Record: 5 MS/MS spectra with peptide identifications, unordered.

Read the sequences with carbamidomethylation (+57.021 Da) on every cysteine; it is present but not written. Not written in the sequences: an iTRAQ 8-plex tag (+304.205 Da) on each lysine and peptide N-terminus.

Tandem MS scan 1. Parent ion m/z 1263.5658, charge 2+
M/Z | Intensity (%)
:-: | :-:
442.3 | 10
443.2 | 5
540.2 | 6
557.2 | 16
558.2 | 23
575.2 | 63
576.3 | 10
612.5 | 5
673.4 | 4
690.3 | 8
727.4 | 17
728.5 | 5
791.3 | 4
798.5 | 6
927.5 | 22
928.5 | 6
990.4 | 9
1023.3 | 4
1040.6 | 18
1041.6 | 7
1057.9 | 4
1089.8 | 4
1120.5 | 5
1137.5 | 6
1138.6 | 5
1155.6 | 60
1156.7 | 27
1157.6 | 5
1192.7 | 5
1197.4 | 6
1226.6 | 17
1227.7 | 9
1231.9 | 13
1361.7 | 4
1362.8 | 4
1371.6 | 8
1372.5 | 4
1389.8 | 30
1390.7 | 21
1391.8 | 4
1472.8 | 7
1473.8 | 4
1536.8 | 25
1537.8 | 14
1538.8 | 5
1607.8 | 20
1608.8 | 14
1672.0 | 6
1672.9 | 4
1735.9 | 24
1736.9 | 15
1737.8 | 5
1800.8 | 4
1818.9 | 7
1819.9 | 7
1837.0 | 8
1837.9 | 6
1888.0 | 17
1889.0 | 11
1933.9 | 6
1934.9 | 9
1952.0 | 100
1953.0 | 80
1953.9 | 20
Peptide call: GHLDAELDAYM(ox)AQTDPETND
Confidence: 0.99
Runners-up: none close
Bonds covered: 13 of 19
Fragment annotation:
m/z 557.2: y5-H2O
m/z 558.2: y5-NH3
m/z 575.2: y5
m/z 576.3: y5+i
m/z 612.5: b3
m/z 673.4: y6-NH3
m/z 690.3: y6
m/z 727.4: b4
m/z 728.5: b4+i
m/z 791.3: y7
m/z 798.5: b5
m/z 927.5: b6
m/z 928.5: b6+i
m/z 990.4: y9
m/z 1040.6: b7
m/z 1041.6: b7+i
m/z 1120.5: y10-NH3
m/z 1137.5: y10
m/z 1138.6: y10+i
m/z 1155.6: b8
m/z 1156.7: b8+i
m/z 1226.6: b9
m/z 1227.7: b9+i
m/z 1361.7: a10
m/z 1371.6: y12
m/z 1372.5: y12+i
m/z 1389.8: b10
m/z 1390.7: b10+i
m/z 1536.8: b11
m/z 1537.8: b11+i
m/z 1607.8: b12
m/z 1608.8: b12+i
m/z 1735.9: b13
m/z 1736.9: b13+i
m/z 1818.9: b14-H2O
m/z 1837.0: b14
m/z 1837.9: b14+i
m/z 1933.9: b15-H2O
m/z 1934.9: b15-NH3
m/z 1952.0: b15
m/z 1953.0: b15+i

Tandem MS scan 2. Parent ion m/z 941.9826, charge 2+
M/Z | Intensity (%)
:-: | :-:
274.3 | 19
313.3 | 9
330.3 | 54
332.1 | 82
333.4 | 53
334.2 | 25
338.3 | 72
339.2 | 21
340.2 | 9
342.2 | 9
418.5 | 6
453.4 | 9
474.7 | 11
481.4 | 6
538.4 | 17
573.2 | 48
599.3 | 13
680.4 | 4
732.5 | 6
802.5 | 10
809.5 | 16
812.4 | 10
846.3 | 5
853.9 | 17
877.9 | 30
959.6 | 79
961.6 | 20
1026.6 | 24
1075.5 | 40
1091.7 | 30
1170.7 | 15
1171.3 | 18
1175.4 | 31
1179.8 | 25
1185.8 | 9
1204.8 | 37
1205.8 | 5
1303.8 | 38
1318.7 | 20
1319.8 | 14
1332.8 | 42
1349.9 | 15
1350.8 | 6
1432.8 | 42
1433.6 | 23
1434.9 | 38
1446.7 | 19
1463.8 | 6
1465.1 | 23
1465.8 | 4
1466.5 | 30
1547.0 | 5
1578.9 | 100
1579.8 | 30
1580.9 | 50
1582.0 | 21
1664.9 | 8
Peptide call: FLDEDFVFDIYR
Confidence: 0.90
Runners-up: none close
Bonds covered: 8 of 11
Fragment annotation:
m/z 338.3: y2
m/z 680.4: b3
m/z 809.5: b4
m/z 812.4: y6
m/z 959.6: y7
m/z 1170.7: b7
m/z 1318.7: y10
m/z 1319.8: y10+i
m/z 1432.8: b9
m/z 1433.6: b9+i

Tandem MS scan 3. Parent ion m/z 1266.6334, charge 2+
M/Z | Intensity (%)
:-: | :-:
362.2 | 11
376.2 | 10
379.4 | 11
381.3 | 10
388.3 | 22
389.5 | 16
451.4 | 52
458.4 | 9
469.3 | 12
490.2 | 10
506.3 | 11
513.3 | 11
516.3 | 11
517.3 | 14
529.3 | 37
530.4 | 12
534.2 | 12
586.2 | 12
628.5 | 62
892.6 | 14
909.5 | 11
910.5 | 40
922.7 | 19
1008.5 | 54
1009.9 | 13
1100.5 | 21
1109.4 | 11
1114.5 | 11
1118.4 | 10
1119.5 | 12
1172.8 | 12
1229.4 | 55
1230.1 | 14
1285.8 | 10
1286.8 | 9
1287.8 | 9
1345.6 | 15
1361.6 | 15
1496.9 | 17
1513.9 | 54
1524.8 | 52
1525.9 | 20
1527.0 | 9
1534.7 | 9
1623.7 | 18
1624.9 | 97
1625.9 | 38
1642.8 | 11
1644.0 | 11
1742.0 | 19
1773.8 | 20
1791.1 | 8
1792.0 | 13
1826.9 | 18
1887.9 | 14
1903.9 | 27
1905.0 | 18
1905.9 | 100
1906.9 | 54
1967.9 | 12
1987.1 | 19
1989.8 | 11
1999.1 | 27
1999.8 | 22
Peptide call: TQPYDVYDQVEFDVPIGSR
Confidence: 0.99
Runners-up: none close
Bonds covered: 9 of 18
Fragment annotation:
m/z 506.3: a2
m/z 516.3: b2-H2O
m/z 517.3: b2-NH3
m/z 529.3: y5
m/z 530.4: y5+i
m/z 534.2: b2
m/z 628.5: y6
m/z 892.6: b5-NH3
m/z 909.5: b5
m/z 1008.5: b6
m/z 1118.4: y10
m/z 1361.6: y12
m/z 1496.9: b10-NH3
m/z 1513.9: b10
m/z 1524.8: y13
m/z 1525.9: y13+i
m/z 1623.7: y14
m/z 1624.9: b11-H2O
m/z 1625.9: b11-H2O+i
m/z 1642.8: b11
m/z 1887.9: b13-NH3
m/z 1987.1: b14-NH3
m/z 1999.1: y17

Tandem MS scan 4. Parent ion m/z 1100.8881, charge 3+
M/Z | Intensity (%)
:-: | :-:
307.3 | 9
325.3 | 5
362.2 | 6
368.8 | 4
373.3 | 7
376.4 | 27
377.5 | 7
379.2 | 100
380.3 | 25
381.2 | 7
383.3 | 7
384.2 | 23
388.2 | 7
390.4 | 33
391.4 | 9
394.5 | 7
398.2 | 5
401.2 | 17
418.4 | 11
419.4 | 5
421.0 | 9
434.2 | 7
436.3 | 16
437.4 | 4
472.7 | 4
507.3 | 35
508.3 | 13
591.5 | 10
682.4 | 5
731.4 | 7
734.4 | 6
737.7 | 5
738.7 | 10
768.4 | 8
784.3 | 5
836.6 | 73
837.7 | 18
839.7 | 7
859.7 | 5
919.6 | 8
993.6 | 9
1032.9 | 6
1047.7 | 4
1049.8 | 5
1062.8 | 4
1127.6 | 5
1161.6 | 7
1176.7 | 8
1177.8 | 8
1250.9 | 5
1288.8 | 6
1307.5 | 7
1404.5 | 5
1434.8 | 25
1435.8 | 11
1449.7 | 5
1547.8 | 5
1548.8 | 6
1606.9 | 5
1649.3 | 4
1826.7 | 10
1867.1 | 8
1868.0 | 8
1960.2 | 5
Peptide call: ITAFVPNDGCLNFIEENDEVLVAGFGR
Confidence: 0.90
Runners-up: none close
Bonds covered: 11 of 26
Fragment annotation:
m/z 362.2: y3-NH3
m/z 379.2: y3
m/z 380.3: y3+i
m/z 390.4: a1
m/z 418.4: b1
m/z 436.3: y4
m/z 437.4: y4+i
m/z 507.3: y5
m/z 508.3: y5+i
m/z 836.6: b5
m/z 837.7: b5+i
m/z 1047.7: b7
m/z 1127.6: y20^2
m/z 1176.7: y11
m/z 1177.8: b18^2
m/z 1434.8: y13
m/z 1435.8: y13+i
m/z 1547.8: y14
m/z 1606.9: b12
m/z 1867.1: b14
m/z 1868.0: b14+i

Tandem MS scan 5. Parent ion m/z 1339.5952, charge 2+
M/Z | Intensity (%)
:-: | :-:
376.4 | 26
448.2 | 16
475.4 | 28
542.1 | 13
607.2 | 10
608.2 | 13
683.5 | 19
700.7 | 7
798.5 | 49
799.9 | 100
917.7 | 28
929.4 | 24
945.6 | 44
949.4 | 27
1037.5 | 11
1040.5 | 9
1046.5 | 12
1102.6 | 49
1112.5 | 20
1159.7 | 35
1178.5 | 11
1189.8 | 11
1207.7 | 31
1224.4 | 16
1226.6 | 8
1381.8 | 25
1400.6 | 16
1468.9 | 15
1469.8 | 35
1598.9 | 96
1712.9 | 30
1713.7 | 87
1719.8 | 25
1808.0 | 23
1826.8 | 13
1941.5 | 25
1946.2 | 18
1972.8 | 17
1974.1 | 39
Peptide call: AVHADFFNDFEDLFDDDDVQ
Confidence: 0.90
Runners-up: none close
Bonds covered: 8 of 19
Fragment annotation:
m/z 376.4: b1
m/z 475.4: b2
m/z 683.5: b4
m/z 798.5: b5
m/z 917.7: a6
m/z 945.6: b6
m/z 949.4: y8-NH3
m/z 1102.6: y18^2
m/z 1159.7: b17^2
m/z 1178.5: a8
m/z 1189.8: b8-NH3
m/z 1468.9: b10
m/z 1712.9: b12
m/z 1808.0: b13-H2O

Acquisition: Origin (species): Rattus rattus. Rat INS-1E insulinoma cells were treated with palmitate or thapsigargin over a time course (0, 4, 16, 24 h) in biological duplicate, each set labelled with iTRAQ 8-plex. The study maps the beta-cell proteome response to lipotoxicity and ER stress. Enzymatic digestion was performed using trypsin. Mass spectrometer LTQ Orbitrap Velos, fragmentation CID. Expect fragment mass errors of up to 0.5 m/z.